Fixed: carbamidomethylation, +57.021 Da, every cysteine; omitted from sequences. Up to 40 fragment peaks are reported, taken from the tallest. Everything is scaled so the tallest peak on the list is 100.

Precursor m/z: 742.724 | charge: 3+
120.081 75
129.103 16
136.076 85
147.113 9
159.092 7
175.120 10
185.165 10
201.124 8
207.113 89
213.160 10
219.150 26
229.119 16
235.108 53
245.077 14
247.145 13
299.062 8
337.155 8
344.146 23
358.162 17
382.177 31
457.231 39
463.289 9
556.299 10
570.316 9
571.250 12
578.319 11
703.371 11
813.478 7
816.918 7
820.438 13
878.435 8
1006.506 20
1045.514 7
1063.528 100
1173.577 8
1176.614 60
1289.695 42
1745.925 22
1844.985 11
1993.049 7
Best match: AYFVLDEVILGGELEDTSKK
Certainty: almost certain
Mods: none; Formula: C101H160N22O34; Intensity explained: 89%; Bonds covered: 12 of 19; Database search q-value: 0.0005; Organism: Trypanosoma brucei; Precursor neutral mass: 2225.150 Da; Order not shown by the fragments: A1-Y2, D6-V8, G12-E13, L14-E15, T17-K19
Matched peaks: 120.081 (imm. F); 129.103 (y1-H2O); 136.076 (imm. Y); 147.113 (y1); 185.165 (internal VL-CO); 201.124 (internal LD-CO); 207.113 (a2); 213.160 (internal VL); 219.150 (internal FV-CO); 229.119 (internal LD); 235.108 (b2); 245.077 (internal DE); 247.145 (internal FV); 344.146 (internal DEV); 358.162 (internal LDE); 382.177 (b3); 457.231 (internal VLDE); 463.289 (y4); 578.319 (y5); 816.918 (y15 2+); 820.438 (y7); 1006.506 (y9); 1045.514 (y10-H2O); 1063.528 (y10); 1176.614 (y11); 1289.695 (y12); 1745.925 (y16); 1844.985 (y17)

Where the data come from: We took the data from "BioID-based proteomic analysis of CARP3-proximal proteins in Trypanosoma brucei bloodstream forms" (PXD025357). Biological source: Trypanosoma brucei. Proteins were cut into peptides with trypsin. Spectra were acquired on Q Exactive. Processing: isotope clusters collapsed and converted to charge 1; other peaks left as measured.